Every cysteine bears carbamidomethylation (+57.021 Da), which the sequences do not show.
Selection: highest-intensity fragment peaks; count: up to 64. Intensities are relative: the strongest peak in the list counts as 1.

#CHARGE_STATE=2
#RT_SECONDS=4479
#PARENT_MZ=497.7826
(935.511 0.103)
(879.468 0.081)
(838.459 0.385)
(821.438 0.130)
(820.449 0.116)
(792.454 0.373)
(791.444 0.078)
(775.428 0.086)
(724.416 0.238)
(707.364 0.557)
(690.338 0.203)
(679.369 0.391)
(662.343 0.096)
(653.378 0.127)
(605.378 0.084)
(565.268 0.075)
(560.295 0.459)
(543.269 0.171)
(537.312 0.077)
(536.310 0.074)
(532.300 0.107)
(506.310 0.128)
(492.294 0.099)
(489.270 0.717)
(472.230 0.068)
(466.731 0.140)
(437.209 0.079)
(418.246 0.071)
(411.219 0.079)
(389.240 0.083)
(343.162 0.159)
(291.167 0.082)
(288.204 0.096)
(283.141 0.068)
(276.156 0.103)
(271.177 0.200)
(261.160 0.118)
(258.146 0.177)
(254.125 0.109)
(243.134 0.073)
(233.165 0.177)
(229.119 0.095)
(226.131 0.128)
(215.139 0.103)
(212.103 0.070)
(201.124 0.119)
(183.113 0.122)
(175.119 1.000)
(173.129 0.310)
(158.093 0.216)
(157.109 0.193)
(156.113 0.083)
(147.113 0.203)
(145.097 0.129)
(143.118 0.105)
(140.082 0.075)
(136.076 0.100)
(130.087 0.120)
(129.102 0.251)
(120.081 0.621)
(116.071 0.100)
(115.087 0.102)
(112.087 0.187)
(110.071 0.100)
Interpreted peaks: imm. R-NH3 = 112.087 | imm. F = 120.081 | y1-H2O = 157.109 | y1-NH3 = 158.093 | y1 = 175.119 | FL-CO internal = 233.165 | b2-NH3 = 254.125 | FL internal = 261.160 | y2-NH3 = 271.177 | y2 = 288.204 | y7-NH3^2+ = 411.219 | y3-NH3 = 418.246 | b4-NH3 = 472.230 | p-NH3^2+ = 489.270 | y4 = 506.310 | a5 = 532.300 | b5-NH3 = 543.269 | b5 = 560.295 | y5 = 653.378 | a6 = 679.369 | b6-NH3 = 690.338 | b6 = 707.364 | y6 = 724.416 | a7 = 792.454 | b7 = 820.449 | y7-NH3 = 821.438 | y7 = 838.459
Peptide call: RNAFAFLR
Conf.: 0.99
Mods: none
Elemental formula: C46H71N15O10
Precursor error: -0.2 ppm
Cleavages seen: 7 of 7
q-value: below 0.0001
Organism: Fusobacterium nucleatum
Neutral mass: 993.551 Da
Order not fixed by the main ion series: none

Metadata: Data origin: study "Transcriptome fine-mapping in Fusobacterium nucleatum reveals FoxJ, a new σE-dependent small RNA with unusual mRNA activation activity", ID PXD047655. Sampled organism(s): Fusobacterium nucleatum subsp. nucleatum ATCC 23726. The sample: strain: ATCC 23726; material: cells; genome: NZ_CP028109.1. Protein digestion was performed with trypsin. MS2 spectra: HCD, acquired on Orbitrap Fusion.